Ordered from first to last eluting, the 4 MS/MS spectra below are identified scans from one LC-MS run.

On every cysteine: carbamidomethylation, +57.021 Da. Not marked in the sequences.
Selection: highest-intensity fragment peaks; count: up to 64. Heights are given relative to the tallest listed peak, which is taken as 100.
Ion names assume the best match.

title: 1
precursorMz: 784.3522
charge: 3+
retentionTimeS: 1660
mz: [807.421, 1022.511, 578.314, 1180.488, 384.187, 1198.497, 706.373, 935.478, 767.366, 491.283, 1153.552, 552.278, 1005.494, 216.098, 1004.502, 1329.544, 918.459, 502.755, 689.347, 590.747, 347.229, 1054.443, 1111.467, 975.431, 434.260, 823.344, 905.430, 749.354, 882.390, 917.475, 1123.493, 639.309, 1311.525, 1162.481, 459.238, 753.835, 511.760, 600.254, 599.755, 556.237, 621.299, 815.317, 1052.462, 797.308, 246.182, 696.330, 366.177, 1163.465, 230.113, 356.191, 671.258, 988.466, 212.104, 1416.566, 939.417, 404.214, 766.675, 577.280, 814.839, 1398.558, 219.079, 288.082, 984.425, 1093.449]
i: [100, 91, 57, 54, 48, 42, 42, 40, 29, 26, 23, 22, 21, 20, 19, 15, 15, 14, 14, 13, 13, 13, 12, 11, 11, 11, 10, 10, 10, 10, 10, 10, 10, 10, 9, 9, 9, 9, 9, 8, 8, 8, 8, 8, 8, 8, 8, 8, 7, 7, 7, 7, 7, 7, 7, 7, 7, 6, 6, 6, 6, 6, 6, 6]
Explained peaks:
y4 404.214
y11 1054.443
y12 +G 1111.467
y12++ 556.237
y13 +S 1198.497
y13++ 599.755
y14 +M 1329.544
y15 +S 1416.566
b15++ 823.344
y12-H2O 1093.449
y13-H2O 1180.488
y13-H2O++ 590.747
y14-H2O 1311.525
y15-H2O 1398.558
b15-NH3++ 814.839
int GSA 216.098
int SAA 230.113
y13++ iso1 600.254
Potential peptides:
#1 (+43.01)-SELVPHTQSMSGCTSGSASSAAR - 90%
Backbone bonds with an ion: 7 of 22
Order taken from the database: S1-Q8, C13-S15, G16-S19, S20-R23

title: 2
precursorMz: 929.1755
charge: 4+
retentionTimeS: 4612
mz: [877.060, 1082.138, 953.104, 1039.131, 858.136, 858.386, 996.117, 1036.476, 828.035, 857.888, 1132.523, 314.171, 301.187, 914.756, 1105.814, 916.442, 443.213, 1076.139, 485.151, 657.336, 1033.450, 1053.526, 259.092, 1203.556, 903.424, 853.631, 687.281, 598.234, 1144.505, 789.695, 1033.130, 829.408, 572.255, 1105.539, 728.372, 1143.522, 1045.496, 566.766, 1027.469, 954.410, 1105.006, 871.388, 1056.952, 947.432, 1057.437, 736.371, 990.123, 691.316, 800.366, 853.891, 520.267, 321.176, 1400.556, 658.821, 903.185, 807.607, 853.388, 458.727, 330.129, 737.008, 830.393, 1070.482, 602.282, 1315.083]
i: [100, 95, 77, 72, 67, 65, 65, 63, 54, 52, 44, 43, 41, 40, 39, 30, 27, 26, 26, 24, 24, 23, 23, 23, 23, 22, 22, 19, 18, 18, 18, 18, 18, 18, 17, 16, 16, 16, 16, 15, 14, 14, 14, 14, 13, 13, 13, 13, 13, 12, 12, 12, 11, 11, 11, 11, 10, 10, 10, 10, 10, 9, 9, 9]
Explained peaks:
y3 +SSK 321.176
y5 +AQ 520.267
y6 +H 657.336
y7 +A 728.372
y8 +T 829.408
y9 +S 916.442
y9++ 458.727
y10 +E 1045.496
y11 +S 1132.523
y11++ 566.766
y12 +A 1203.556
y12++ 602.282
y13++ +L 658.821
y16++ +DLD 830.393
y20++ 1036.476
y20+++ 691.316
y21++ +H 1105.006
y21+++ 737.008
y23+++ +SA 789.695
y24+++ +D 828.035
y25++ +F 1315.083
y25+++ 877.060
y26+++ +L 914.756
y27+++ +D 953.104
y28+++ +E 996.117
y29+++ +E 1039.131
y30+++ +E 1082.138
y31+++ +A 1105.814
y32+++ +L 1143.522
y32++++ 857.888
b18++ 1027.469
int EE 259.092
int LAE 314.171
int AEE 330.129
int LAEE 443.213
y32++++ iso1 858.136
y32++++ iso2 858.386
Potential peptides:
#1 RKLAEEEDLFDSAHPEEGDLDLASESTAHAQSSK at M+1 - 90%
Backbone bonds with an ion: 23 of 33
Order taken from the database: R1-K2, S12-A13, P15-G18, D19-D21, A30-Q31, S32-K34

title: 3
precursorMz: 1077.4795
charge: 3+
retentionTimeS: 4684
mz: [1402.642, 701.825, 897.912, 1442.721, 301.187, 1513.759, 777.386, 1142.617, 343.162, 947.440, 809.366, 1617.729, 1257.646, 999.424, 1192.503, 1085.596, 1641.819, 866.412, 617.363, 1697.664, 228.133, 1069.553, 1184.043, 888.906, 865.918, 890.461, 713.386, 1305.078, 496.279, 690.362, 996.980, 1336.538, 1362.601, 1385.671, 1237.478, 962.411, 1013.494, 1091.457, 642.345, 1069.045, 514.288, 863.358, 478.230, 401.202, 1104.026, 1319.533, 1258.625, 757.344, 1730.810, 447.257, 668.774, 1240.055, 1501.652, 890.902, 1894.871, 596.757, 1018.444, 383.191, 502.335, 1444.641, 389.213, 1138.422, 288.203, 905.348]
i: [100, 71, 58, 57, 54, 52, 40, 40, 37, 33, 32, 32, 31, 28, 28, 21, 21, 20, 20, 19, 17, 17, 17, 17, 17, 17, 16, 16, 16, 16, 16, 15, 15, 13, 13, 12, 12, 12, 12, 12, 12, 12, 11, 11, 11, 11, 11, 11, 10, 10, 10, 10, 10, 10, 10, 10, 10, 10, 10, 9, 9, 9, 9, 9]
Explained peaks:
y3 +NQK 389.213
y7 962.411
y8 +E 1091.457
y9 +T 1192.503
y9++ 596.757
y11 +PI 1402.642
y11++ 701.825
y13 +SQ 1617.729
y13++ 809.366
y14 +I 1730.810
y14++ 865.918
y15++ +Y 947.440
y16++ +V 996.980
y18++ +DV 1104.026
y19++ +C 1184.043
y21++ +NQ 1305.078
y22++ +D 1362.601
y24++ +DY 1501.652
b2 +IN 228.133
b3 +D 343.162
b7 863.358
b9 +CD 1138.422
b10 +V 1237.478
b11 +V 1336.538
y12-NH3++ 757.344
b11-NH3 1319.533
y14++ iso1 866.412
Potential peptides:
#1 INDYDNQCDVVYISQPITECHFENQK at M+1 - 90%
Backbone bonds with an ion: 16 of 25
Order taken from the database: I1-N2, N6-Q7, S14-Q15, P16-I17, C20-E23, N24-K26
Likely co-fragmented peptide: AVETLQAGQDGPGSQVDTLLR [z=2] - y2 288.203, b4 401.202, y4 502.335, b5 514.288, y5 617.363, b6 642.345, b7 713.386, b10 1013.494, y10 1085.596, y11 1142.617, y12 1257.646, y14 1442.721, y15 1513.759, y16 1641.819

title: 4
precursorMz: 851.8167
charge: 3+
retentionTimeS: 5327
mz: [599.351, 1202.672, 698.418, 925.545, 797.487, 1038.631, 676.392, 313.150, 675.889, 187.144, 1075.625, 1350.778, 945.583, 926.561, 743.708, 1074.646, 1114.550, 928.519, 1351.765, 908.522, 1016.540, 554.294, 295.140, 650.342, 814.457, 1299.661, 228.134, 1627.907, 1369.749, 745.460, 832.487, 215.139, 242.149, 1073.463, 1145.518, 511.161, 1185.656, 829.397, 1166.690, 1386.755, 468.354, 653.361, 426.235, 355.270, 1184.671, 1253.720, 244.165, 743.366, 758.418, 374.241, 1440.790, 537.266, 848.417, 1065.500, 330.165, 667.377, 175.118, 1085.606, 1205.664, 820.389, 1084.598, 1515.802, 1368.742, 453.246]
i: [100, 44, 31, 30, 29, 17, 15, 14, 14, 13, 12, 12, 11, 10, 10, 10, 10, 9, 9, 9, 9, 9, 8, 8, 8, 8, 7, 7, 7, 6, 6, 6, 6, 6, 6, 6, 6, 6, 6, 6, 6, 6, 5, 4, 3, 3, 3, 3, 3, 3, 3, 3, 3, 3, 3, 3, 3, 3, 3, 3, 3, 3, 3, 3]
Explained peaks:
y3 +NLK 374.241
y5 +PQ 599.351
y6 +V 698.418
y7 +V 797.487
y8 +Q 925.545
y9 +L 1038.631
y10 +Q 1166.690
y11 +S 1253.720
y12 +P 1350.778
y12++ 675.889
b3 +KII 355.270
b4 +I 468.354
b6 +NY 745.460
b7 +S 832.487
b8 +L 945.583
b10 +EQ 1202.672
b12 +PS 1386.755
b14 +QL 1627.907
b14++ 814.457
y8-NH3 908.522
y12-NH3++ 667.377
b10-H2O 1184.671
b10-NH3 1185.656
b12-H2O 1368.742
b12-NH3 1369.749
int IN 228.134
int QL 242.149
int QPS-H2O 295.140
int QPS 313.150
int SLE 330.165
int PSQL 426.235
int PQNL 453.246
int PSQLQ 554.294
int PSQLQV 653.361
y12++ iso1 676.392
Potential peptides:
#1 KIIINYSLEQPSQLQVVPQNLK at M+1 - 90%
Backbone bonds with an ion: 14 of 21
Order taken from the database: K1-I3, N5-Y6, E9-Q10, P18-Q19, N20-K22

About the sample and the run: The sample originates from Homo sapiens. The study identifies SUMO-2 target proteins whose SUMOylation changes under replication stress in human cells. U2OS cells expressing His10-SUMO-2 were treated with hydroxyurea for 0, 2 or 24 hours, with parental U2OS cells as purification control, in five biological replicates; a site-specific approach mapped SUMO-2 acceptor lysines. Conditions of this sample: strain: U2OS; treatment: hydroxyurea; time: 2 h; extract: His10-SUMO-2 conjugate purification (denaturing). The data were collected using HCD fragmentation.